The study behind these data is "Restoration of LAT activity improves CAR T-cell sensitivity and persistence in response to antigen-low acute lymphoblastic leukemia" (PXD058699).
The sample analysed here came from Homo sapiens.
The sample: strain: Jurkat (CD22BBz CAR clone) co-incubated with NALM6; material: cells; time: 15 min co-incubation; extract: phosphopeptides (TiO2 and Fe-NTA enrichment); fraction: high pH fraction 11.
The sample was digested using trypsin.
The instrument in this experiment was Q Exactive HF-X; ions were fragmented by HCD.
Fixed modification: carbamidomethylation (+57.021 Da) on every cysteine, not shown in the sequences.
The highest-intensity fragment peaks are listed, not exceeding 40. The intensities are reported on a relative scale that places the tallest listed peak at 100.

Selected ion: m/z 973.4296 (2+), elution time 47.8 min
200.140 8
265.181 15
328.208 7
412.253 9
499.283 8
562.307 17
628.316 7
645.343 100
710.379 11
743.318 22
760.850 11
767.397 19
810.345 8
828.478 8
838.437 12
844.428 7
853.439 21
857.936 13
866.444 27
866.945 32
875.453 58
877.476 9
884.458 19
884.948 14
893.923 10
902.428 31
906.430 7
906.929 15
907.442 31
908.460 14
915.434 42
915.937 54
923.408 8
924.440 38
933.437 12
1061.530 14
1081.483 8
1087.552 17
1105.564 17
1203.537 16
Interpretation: NIGR[Label:13C(6)]DT[Phospho]PT[Phospho]SAGPNSFNK[Label:2H(4)] - low, 60%; alternatively NIGR[Label:13C(6)]DT[Phospho]PTS[Phospho]AGPNSFNK[Label:2H(4)] - low, 40%
The peaks do not settle the modification site.
Protein match: PEST proteolytic signal-containing nuclear protein (PCNP, Q8WW12)
Location: 134-150
Species: Homo sapiens
Fragment ions (top candidate): 200.140 -> a(2); 265.181 -> y(2); 412.253 -> y(3); 499.283 -> y(4); 562.307 -> b(5); 645.343 -> b(6)-H3PO4; 710.379 -> y(6); 743.318 -> b(6); 767.397 -> y(7); 838.437 -> y(8); 923.408 -> b(8)-H3PO4; 924.440 -> precursor-H3PO4++; 1081.483 -> b(10)-H3PO4; 1105.564 -> y(11)-H3PO4; 1203.537 -> y(11)